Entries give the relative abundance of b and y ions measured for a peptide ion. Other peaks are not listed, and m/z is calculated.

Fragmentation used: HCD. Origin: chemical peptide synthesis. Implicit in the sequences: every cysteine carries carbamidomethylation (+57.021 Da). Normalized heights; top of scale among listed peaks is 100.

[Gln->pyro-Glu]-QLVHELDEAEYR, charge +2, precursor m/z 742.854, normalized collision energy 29
{175.1190, 8} y1
{338.1823, 34} y2
{461.2507, 44} b4
{467.2249, 4} y3
{538.2620, 12} y4
{581.2622, 100} y9²⁺
{590.2933, 39} b5
{630.7964, 13} y10²⁺
{667.3046, 24} y5
{703.3774, 14} b6
{782.3315, 30} y6
{818.4043, 16} b7
{895.4156, 49} y7
{947.4469, 7} b8
{1018.4840, 6} b9
{1024.4581, 56} y8
{1147.5266, 13} b10
{1161.5171, 12} y9
{1310.5900, 2} b11

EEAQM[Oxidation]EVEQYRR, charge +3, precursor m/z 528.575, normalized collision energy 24
{259.0925, 9} b2
{311.6746, 5} y4²⁺
{376.1959, 18} y5²⁺
{425.7301, 21} y6²⁺
{490.2514, 53} y7²⁺
{563.7691, 100} y8²⁺
{627.7984, 46} y9²⁺
{663.3170, 82} y10²⁺
{727.8383, 6} y11²⁺

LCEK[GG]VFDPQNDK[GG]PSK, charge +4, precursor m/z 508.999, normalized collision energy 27
{147.1128, 7} y1
{166.1024, 1} y3²⁺
{234.1448, 6} y2
{274.1220, 15} b2
{287.1714, 2} y4²⁺
{323.1549, 5} b4²⁺
{331.1976, 38} y3
{372.6891, 3} b5²⁺
{401.7063, 2} y6²⁺
{403.1646, 5} b3
{430.5422, 3} y10³⁺
{446.2233, 2} b6²⁺
{503.7368, 9} b7²⁺
{514.2620, 100} y8²⁺
{571.7755, 17} y9²⁺
{573.3355, 13} y4
{640.6354, 7} y14³⁺
{645.3025, 24} b4
{673.3139, 2} b10²⁺
{688.3624, 10} y5
{694.8439, 3} y11²⁺
{744.3709, 14} b5
{802.4053, 21} y6
{891.4393, 3} b6
{930.4639, 4} y7
{1006.4662, 5} b7
{1027.5167, 7} y8

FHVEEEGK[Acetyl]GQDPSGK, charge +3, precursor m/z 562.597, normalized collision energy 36
{147.1128, 4} y1
{194.6132, 2} y4²⁺
{204.1343, 14} y2
{285.1346, 50} b2
{291.1663, 14} y3
{384.2030, 37} b3
{388.2191, 100} y4
{429.7194, 3} y8²⁺
{503.2460, 18} y5
{513.2456, 16} b4
{631.3046, 6} y6
{642.2882, 17} b5
{688.3260, 72} y7
{698.3124, 4} b12²⁺
{771.3308, 15} b6
{828.3522, 8} b7
{858.4316, 3} y8
{915.4531, 4} y9
{998.4578, 3} b8

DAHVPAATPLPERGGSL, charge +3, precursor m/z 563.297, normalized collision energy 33
{110.0706, 5} imm. H
{132.1019, 6} y1
{219.1339, 1} y2
{324.1302, 33} b3
{331.6665, 1} b7²⁺
{358.1903, 27} y7²⁺
{382.1903, 4} b8²⁺
{414.7323, 1} y8²⁺
{423.1987, 50} b4
{430.7167, 2} b9²⁺
{463.2587, 5} y9²⁺
{489.2780, 3} y5
{520.2514, 2} b5
{591.2885, 8} b6
{618.3206, 4} y6
{662.3256, 11} b7
{715.3734, 100} y7
{735.3784, 1} b15²⁺
{763.3734, 12} b8
{828.4574, 7} y8
{925.5101, 17} y9

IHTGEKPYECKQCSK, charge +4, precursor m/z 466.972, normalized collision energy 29
{147.1128, 7} y1
{234.1448, 3} y2
{251.1503, 58} b2
{261.6207, 3} y4²⁺
{325.6682, 5} y5²⁺
{352.1979, 7} b3
{382.2085, 1} b7²⁺
{394.1755, 13} y3
{400.5110, 47} y9³⁺
{405.6835, 25} y6²⁺
{409.2194, 2} b4
{443.2093, 4} y10³⁺
{463.7402, 2} b8²⁺
{470.2048, 5} y7²⁺
{486.2235, 2} y11³⁺
{505.2307, 19} y12³⁺
{522.2341, 16} y4
{528.2615, 3} b9²⁺
{538.2620, 14} b5
{538.9132, 100} y13³⁺
{551.7365, 23} y8²⁺
{573.5923, 6} b14³⁺
{584.5995, 57} y14³⁺
{600.2628, 88} y9²⁺
{608.2768, 2} b10²⁺
{650.3290, 5} y5
{664.3103, 8} y10²⁺
{666.3569, 5} b6
{672.3243, 1} b11²⁺
{728.8316, 3} y11²⁺
{757.3423, 11} y12²⁺
{807.8661, 6} y13²⁺
{810.3597, 7} y6
{939.4023, 6} y7
{1102.4656, 2} y8
{1199.5183, 2} y9

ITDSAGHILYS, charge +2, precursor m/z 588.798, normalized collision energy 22
{106.0499, 15} y1
{215.1390, 40} b2
{269.1132, 61} y2
{330.1660, 5} b3
{382.1973, 3} y3
{398.2034, 7} b8²⁺
{417.1980, 3} b4
{454.7455, 22} b9²⁺
{488.2351, 3} b5
{495.2813, 2} y4
{532.2563, 8} y10²⁺
{536.2771, 42} b10²⁺
{682.3155, 7} b7
{689.3617, 9} y6
{760.3988, 7} y7
{795.3995, 24} b8
{847.4308, 13} y8
{908.4836, 100} b9
{962.4578, 69} y9
{1063.5055, 30} y10
{1071.5470, 20} b10

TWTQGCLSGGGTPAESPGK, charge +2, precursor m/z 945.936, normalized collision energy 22
{288.1343, 21} b2
{301.1870, 46} y3
{388.2191, 41} y4
{517.2405, 8} b4
{685.3515, 60} y7
{751.8488, 30} y16²⁺
{802.3727, 100} y17²⁺
{843.4207, 6} y9
{847.3767, 18} b7
{900.4421, 11} y10
{934.4088, 8} b8
{957.4636, 49} y11
{1044.4956, 62} y12
{1157.5797, 18} y13
{1206.5208, 25} b12
{1317.6104, 7} y14
{1374.6318, 39} y15
{1502.6904, 9} y16
{1503.6533, 17} b15
{1590.6853, 26} b16

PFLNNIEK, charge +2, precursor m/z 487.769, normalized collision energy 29
{147.1128, 33} y1
{245.1284, 40} b2
{276.1554, 16} y2
{358.2125, 5} b3
{389.2395, 6} y3
{472.2554, 5} b4
{503.2824, 5} y4
{586.2984, 14} b5
{617.3253, 30} y5
{699.3824, 7} b6
{730.4094, 100} y6
{877.4778, 96} y7

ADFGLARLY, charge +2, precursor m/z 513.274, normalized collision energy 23
{182.0812, 18} y1
{187.0713, 26} b2
{295.1652, 10} y2
{334.1397, 14} b3
{366.1954, 6} b7²⁺
{391.1612, 14} b4
{420.2423, 100} y7²⁺
{422.7374, 4} b8²⁺
{451.2664, 13} y3
{477.7558, 3} y8²⁺
{504.2453, 20} b5
{522.3035, 57} y4
{575.2824, 3} b6
{635.3875, 17} y5
{692.4090, 41} y6
{731.3835, 5} b7
{839.4774, 17} y7
{844.4676, 7} b8
{954.5043, 3} y8

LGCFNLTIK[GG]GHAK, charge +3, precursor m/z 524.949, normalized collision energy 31
{147.1128, 44} y1
{171.1128, 49} b2
{218.1499, 29} y2
{331.1435, 24} b3
{355.2088, 18} y3
{384.2298, 12} y6²⁺
{412.2303, 77} y4
{434.7536, 19} y7²⁺
{491.2956, 16} y8²⁺
{548.3171, 37} y9²⁺
{592.2548, 14} b5
{621.8513, 26} y10²⁺
{654.3682, 99} y5
{701.8666, 34} y11²⁺
{705.3389, 14} b6
{713.8666, 15} b12²⁺
{730.3774, 95} y12²⁺
{767.4523, 79} y6
{868.4999, 100} y7
{981.5840, 30} y8
{1095.6270, 35} y9

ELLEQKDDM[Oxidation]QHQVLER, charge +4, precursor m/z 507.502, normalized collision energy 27
{175.1190, 4} y1
{243.1339, 17} b2
{304.1616, 3} y2
{391.2194, 4} y6²⁺
{417.2456, 7} y3
{472.2296, 14} y11³⁺
{514.9158, 25} y12³⁺
{516.3140, 8} y4
{528.7664, 8} y8²⁺
{557.9300, 55} y13³⁺
{586.2798, 8} y9²⁺
{595.6247, 100} y14³⁺
{633.3194, 4} y15³⁺
{643.7933, 17} y10²⁺
{644.3726, 4} y5
{707.8408, 11} y11²⁺
{771.8701, 4} y12²⁺
{781.4315, 1} y6
{836.3914, 1} y13²⁺